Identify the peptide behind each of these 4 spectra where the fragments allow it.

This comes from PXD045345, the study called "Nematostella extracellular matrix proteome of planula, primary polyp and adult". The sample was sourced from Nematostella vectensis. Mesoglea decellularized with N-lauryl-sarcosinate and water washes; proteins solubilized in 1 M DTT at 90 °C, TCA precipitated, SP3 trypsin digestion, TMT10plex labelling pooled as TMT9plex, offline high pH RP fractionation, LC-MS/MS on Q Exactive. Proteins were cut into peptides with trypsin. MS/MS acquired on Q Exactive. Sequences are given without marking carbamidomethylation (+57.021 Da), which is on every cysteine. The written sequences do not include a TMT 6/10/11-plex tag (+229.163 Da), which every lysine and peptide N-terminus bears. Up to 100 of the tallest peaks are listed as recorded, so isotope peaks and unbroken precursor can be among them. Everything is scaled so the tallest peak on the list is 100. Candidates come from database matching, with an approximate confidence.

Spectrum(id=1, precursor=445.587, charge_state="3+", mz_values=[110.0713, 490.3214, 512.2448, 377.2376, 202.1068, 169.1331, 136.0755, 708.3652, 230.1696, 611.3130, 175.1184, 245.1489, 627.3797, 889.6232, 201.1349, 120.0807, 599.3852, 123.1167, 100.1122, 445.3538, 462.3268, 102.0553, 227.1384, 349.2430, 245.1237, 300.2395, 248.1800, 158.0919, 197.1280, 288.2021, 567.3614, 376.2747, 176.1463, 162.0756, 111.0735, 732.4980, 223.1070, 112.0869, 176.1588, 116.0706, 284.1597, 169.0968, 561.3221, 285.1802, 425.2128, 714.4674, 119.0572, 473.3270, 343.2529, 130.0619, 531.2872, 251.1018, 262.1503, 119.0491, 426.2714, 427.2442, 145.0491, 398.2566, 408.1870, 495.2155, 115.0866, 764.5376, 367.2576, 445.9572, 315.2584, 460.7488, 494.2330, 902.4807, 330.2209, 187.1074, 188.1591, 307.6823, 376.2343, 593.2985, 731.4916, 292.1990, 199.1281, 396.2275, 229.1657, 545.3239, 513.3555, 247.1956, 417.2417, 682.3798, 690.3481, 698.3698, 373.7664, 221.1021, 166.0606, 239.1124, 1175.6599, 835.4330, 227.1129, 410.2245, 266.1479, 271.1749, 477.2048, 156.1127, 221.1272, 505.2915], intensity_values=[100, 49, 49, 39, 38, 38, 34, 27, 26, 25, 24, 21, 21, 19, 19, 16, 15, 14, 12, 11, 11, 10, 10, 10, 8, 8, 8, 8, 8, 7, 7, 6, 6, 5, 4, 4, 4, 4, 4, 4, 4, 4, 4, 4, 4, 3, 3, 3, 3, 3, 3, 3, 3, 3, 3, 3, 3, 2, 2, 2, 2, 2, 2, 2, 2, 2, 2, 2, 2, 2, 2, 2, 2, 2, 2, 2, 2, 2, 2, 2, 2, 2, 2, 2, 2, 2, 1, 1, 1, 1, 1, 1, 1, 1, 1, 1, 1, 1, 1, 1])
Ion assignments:
175.12	y1
262.15	y2
425.21	y3
512.24	y4
611.31	y5
708.37	y6
377.24	b1
490.32	b2
627.38	b3
158.09	y1-NH3
245.12	y2-NH3
408.19	y3-NH3
494.23	y4-H2O
495.22	y4-NH3
593.30	y5-H2O
690.35	y6-H2O
349.24	a1
462.33	a2
599.39	a3
169.10	int VS-H2O
169.13	int PV-CO
187.11	int VS
197.13	int PV
223.11	int SY-CO
251.10	int SY
266.15	int PVS-H2O
284.16	int PVS
110.07	imm(H)
112.09	imm(R-NH3)
120.08	imm(F)
136.08	imm(Y)
230.17	whole tag
111.07	imm(H) M+1
Putative IDs:
1) FLHPVSYSR (firm)

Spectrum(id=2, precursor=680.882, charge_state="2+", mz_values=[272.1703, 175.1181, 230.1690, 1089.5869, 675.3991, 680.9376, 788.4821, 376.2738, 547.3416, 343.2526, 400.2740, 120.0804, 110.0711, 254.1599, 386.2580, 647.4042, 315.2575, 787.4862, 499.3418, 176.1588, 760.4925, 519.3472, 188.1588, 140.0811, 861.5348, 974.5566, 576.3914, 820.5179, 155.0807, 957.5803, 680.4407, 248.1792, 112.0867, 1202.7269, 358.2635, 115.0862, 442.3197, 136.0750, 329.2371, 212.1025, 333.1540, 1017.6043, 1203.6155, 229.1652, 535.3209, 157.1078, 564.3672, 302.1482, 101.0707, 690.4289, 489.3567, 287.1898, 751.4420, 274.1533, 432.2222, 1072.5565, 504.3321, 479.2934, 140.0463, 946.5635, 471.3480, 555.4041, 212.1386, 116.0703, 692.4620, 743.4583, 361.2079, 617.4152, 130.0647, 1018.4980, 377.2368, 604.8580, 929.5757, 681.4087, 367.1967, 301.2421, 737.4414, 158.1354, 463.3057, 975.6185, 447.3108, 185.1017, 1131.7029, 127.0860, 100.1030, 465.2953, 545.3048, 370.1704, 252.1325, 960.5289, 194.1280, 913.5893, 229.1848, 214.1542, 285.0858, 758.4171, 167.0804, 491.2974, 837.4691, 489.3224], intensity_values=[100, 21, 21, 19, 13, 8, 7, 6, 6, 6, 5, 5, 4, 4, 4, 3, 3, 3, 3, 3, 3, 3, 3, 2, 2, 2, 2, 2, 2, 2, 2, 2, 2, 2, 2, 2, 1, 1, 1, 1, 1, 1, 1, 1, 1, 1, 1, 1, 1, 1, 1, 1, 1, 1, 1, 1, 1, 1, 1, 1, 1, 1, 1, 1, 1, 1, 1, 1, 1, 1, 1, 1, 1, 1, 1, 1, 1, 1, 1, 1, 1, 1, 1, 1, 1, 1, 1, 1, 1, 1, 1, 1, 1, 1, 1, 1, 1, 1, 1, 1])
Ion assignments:
175.12	y1
272.17	y2
1018.50	y8
343.25	b1
400.27	b2
547.34	b3
675.40	b4
788.48	b5
974.56	b6
1089.59	b7
157.11	y1-H2O
254.16	y2-H2O
370.17	y3-NH3
1072.56	b7-NH3
315.26	a1
519.35	a3
647.40	a4
760.49	a5
946.56	a6
333.15	int GFQ
101.07	imm(Q)
112.09	imm(R-NH3)
120.08	imm(F)
230.17	whole tag
Putative IDs:
1) LGFQIWDPR (good)

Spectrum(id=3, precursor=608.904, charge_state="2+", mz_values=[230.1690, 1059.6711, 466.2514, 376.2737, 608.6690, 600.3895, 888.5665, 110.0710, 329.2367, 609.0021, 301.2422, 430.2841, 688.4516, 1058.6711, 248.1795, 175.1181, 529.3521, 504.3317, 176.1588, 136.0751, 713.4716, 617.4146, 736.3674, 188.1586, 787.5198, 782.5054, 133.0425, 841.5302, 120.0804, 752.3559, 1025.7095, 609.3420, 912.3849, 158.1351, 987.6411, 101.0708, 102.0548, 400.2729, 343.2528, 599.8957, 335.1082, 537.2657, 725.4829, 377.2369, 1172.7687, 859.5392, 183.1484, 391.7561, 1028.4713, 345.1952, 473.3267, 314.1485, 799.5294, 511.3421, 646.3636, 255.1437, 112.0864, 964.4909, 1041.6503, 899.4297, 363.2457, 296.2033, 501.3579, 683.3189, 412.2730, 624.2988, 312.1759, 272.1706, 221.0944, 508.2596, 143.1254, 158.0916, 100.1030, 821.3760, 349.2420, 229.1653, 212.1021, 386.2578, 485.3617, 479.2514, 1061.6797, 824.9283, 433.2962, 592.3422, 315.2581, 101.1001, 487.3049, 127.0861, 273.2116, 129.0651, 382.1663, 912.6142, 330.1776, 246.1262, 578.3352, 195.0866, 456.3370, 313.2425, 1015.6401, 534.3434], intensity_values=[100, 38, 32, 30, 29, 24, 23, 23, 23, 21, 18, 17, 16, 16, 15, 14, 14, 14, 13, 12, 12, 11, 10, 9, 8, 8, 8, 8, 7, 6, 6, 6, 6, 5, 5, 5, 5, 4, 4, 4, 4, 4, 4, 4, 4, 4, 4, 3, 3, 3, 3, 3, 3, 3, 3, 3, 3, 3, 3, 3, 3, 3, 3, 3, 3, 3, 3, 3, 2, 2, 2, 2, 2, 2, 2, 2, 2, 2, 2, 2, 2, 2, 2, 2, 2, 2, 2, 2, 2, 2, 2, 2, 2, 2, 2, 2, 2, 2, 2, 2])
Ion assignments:
376.27	y1
504.33	y2
617.41	y3
688.45	y4
787.52	y5
888.57	y6
329.24	b1
430.28	b2
529.35	b3
600.39	b4
713.47	b5
841.53	b6
487.30	y2-NH3
412.27	b2-H2O
511.34	b3-H2O
301.24	a1
501.36	a3
599.90	precursor-H2O++
101.07	imm(Q)
230.17	whole tag
Putative IDs:
1) VTVALQK (good)

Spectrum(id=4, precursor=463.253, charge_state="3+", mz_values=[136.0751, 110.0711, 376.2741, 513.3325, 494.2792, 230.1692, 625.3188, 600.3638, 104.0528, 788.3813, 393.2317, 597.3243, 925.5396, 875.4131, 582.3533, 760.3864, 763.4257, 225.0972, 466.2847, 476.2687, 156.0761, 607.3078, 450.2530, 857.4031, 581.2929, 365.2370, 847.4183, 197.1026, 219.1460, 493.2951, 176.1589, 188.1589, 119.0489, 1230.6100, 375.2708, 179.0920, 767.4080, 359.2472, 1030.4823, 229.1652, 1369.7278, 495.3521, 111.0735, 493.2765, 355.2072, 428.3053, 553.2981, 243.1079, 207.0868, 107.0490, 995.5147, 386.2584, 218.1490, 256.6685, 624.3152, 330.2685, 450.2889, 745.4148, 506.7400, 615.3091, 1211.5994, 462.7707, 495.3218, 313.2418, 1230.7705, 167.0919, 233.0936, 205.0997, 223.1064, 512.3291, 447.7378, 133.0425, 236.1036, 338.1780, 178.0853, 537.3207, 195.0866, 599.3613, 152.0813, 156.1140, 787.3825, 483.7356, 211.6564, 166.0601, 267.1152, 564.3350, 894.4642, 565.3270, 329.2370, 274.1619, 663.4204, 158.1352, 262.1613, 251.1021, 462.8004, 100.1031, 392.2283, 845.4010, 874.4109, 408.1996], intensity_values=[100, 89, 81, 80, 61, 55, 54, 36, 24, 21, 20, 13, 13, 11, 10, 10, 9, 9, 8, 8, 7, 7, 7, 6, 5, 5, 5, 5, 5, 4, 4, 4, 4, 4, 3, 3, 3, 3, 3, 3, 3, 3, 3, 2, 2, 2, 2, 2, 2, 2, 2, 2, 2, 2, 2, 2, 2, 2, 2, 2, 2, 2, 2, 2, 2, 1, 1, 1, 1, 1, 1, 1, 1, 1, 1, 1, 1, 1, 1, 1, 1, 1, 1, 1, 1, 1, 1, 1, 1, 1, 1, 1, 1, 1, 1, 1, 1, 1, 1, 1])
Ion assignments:
376.27	y1
763.43	y4
894.46	y5
447.74	y5++
995.51	y6
393.23	b1
494.28	b2
625.32	b3
359.25	y1-NH3
745.41	y4-H2O
476.27	b2-H2O
607.31	b3-H2O
365.24	a1
466.28	a2
597.32	a3
205.10	int TM-CO
233.09	int TM
104.05	imm(M)
136.08	imm(Y)
230.17	whole tag
Putative IDs:
1) YTMSWNK (tentative)